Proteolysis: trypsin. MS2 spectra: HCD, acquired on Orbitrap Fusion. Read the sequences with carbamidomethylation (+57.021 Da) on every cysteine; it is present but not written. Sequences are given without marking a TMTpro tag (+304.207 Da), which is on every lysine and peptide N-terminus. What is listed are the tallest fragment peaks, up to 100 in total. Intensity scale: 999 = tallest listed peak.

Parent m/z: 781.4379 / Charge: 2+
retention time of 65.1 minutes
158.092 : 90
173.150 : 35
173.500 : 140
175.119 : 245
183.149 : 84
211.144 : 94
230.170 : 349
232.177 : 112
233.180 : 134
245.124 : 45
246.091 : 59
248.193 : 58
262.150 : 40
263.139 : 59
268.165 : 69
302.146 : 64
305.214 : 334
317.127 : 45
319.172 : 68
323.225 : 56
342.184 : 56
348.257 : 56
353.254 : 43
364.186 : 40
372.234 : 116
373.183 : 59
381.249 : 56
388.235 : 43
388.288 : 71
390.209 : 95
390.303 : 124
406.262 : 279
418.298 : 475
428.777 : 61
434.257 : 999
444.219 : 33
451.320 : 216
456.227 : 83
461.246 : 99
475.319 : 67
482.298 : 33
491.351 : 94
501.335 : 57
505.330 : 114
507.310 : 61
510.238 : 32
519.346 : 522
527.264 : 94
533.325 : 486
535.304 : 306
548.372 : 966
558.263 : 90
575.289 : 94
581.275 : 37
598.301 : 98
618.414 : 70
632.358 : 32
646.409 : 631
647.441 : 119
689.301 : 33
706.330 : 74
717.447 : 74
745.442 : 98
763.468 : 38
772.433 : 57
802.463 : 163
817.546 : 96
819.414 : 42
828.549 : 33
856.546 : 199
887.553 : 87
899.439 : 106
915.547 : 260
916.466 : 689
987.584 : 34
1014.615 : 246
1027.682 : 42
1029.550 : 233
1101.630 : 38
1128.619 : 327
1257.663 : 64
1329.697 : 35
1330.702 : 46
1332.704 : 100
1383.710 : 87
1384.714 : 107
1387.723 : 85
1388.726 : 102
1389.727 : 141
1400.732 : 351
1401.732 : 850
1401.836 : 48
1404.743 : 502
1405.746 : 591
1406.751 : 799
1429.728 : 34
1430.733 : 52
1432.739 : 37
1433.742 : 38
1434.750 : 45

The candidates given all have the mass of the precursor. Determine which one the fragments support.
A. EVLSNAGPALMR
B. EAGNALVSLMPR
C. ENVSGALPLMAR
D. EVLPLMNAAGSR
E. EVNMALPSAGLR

The answer is D, EVLPLMNAAGSR.

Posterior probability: 0.99
Peaks accounted for:
- 175.119: y1
- 262.150: y2
- 319.172: y3
- 390.209: y4
- 461.246: y5
- 575.289: y6
- 706.330: y7
- 819.414: y8
- 916.466: y9
- 1029.550: y10
- 1128.619: y11
- 434.257: b1
- 533.325: b2
- 646.409: b3
- 856.546: b5
- 987.584: b6
- 1101.630: b7
- 158.092: y1-NH3
- 245.124: y2-NH3
- 302.146: y3-NH3
- 373.183: y4-NH3
- 444.219: y5-NH3
- 558.263: y6-NH3
- 689.301: y7-NH3
- 899.439: y9-NH3
- 406.262: a1
- 505.330: a2
- 618.414: a3
- 828.549: a5
- 772.433: p-H2O²⁺
- 317.127: internal-MNA
- 342.184: internal-PLM
- 456.227: internal-PLMN
- 527.264: internal-PLMNA
- 598.301: internal-PLMNAA
- 305.214: intact tag
Probably co-isolated: ETPIGLVPK (2+), giving y1 451.320, b2 535.304, y2 548.372, b3 632.358, y3 647.441, b4 745.442, b5 802.463, y5 817.546, b6 915.547, b7 1014.615, y7 1027.682